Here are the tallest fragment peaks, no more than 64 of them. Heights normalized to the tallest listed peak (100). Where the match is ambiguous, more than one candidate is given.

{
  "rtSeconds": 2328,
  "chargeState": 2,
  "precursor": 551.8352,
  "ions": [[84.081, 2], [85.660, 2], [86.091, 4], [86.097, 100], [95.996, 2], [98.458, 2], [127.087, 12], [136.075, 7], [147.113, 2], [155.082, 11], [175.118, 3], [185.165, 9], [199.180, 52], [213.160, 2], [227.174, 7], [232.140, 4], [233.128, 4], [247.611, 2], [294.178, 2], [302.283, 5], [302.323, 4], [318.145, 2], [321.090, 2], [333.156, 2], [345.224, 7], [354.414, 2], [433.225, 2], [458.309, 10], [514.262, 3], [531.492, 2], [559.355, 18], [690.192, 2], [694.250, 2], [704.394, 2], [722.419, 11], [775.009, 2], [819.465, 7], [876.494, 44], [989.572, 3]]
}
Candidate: LIGPYTIIGR (0.99)
Modifications: none | Error: +1.1 ppm | Share of listed intensity explained: 82% | Bonds covered: 9 of 9 | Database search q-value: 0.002 | Species: Rhizopus oryzae | Observed mass: 1101.656 Da
Peak identities:
86.097 → imm L/I
127.087 → internal GP-CO
136.075 → imm Y
155.082 → internal GP
175.118 → y1+
199.180 → a2+
227.174 → b2+
232.140 → y2+
318.145 → internal GPY
345.224 → y3+
458.309 → y4+
559.355 → y5+
722.419 → y6+
819.465 → y7+
876.494 → y8+
989.572 → y9+

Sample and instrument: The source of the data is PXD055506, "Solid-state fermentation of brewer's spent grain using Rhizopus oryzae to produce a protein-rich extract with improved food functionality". Species in the dataset: Hordeum vulgare and Rhizopus arrhizus. Sample details: treatment: solid-state fermentation with Rhizopus oryzae; material: brewer's spent grain. Digestion was done with trypsin. The instrument was Q Exactive HF, and the fragmentation method was HCD.